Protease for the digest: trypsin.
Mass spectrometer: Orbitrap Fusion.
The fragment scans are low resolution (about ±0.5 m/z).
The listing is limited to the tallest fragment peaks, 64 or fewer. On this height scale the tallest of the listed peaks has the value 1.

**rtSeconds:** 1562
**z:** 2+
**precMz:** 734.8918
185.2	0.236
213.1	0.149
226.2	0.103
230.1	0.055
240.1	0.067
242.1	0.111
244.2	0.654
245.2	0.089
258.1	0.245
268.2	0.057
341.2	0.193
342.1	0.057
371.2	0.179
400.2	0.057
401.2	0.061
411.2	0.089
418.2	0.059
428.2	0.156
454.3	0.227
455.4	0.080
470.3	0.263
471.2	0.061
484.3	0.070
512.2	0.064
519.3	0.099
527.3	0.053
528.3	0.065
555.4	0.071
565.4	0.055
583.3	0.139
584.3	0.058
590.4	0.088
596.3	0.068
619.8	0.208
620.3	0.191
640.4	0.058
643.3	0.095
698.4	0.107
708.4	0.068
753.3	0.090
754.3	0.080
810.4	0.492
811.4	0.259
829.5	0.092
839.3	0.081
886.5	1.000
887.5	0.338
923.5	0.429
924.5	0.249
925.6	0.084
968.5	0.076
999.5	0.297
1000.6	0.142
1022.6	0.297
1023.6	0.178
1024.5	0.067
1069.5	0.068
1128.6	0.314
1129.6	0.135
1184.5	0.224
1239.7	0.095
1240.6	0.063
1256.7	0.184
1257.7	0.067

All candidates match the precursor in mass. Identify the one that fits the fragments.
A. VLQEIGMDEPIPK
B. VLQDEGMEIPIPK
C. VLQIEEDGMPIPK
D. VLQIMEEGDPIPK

A = VLQEIGMDEPIPK. Per candidate, the matched b and y ions number 13 for A, 6 for B, 8 for C and 6 for D.

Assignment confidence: secure, 99%
Ions assigned: y8 (886.5); y2 (244.2); y8 iso1 (887.5); y10 (1128.6); y9 (999.5); b4 (470.3); a2 (185.2); y4 (454.3); y11-H2O 2+ (619.8); b3 (341.2); y11 (1256.7); b2 (213.1); y9 iso1 (1000.6); y5 or b5 (583.3); y10 iso1 (1129.6); y6 (698.4); y2-H2O (226.2); y11-NH3 (1239.7); y7 (829.5); b7-H2O (753.3); y4 iso1 (455.4); a5 (555.4); y11 iso1 (1257.7); y11-NH3 iso1 (1240.6); b4 iso1 (471.2); b6 (640.4)